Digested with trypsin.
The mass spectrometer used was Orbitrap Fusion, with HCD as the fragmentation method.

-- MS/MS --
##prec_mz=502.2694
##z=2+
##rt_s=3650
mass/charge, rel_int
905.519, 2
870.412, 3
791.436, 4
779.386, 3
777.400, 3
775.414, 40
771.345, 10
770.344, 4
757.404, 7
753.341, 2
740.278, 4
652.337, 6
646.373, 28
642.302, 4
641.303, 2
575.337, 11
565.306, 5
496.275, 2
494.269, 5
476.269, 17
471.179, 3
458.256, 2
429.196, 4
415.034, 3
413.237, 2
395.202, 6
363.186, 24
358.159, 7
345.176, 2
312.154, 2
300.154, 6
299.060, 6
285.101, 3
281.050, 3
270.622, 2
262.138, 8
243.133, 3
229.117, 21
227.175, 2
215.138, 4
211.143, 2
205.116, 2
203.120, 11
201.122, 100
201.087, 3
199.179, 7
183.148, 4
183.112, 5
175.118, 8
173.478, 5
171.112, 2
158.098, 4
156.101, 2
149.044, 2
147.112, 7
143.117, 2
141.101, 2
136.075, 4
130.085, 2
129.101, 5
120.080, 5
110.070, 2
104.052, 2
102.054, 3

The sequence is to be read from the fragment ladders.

The precursor appears at m/z 502.2694 with charge 2+; its neutral mass is 1002.524 Da.

y ions in order from the C-terminus, measured from water plus a proton (19.018):
y1 147.112: +128.094 = K
y2 262.138: +115.026 = D
y3 363.186: +101.048 = T
y4 476.269: +113.083 = L/I
y5 575.337: +99.068 = V
y6 646.373: +71.036 = A
y7 775.414: +129.041 = E
Subtracting the last y ion from MH+: 228.12 = maybe D + L/I, or E + V; order not shown

Here is the b series, read from the N-terminus and starting from a proton (1.007):
b2 229.117: +228.110 = maybe D + L/I, or E + V, or M + P; order not shown
b3 358.159: +129.042 = E
b4 429.196: +71.037 = A

These steps get as far as <gap 228.110>EAVLTDK, leaving the gaps open. Any L could be I.

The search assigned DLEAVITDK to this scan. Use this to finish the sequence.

228.110: DL, 228.111 by calculation
Peptide mass: 1002.523 Da (calculated).

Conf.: 0.99
Annotated peaks: 201.122 (a2), 775.414 (y7), 646.373 (y6), 363.186 (y3), 229.117 (b2), 476.269 (y4), 575.337 (y5), 262.138 (y2), 358.159 (b3), 757.404 (y7-H2O), 147.112 (y1), 300.154 (EAV internal), 129.101 (y1-H2O), 429.196 (b4), 215.138 (IT internal), 201.087 (EA internal), 102.054 (imm. E), 243.133 (LE internal), 130.085 (y1-NH3), 143.117 (AV-CO internal), 345.176 (y3-H2O), 171.112 (AV internal), 458.256 (y4-H2O), 413.237 (LEAV internal)
Probable second peptide in the scan: HM[Oxidation]WPGDLSAVYGR, 3+, precursor 502.24. Ions: 175.118 (y1), 285.101 (b2), 395.202 (y3), 471.179 (b3), 494.269 (y4), 565.306 (y5), 652.337 (y6), 740.278 (b6)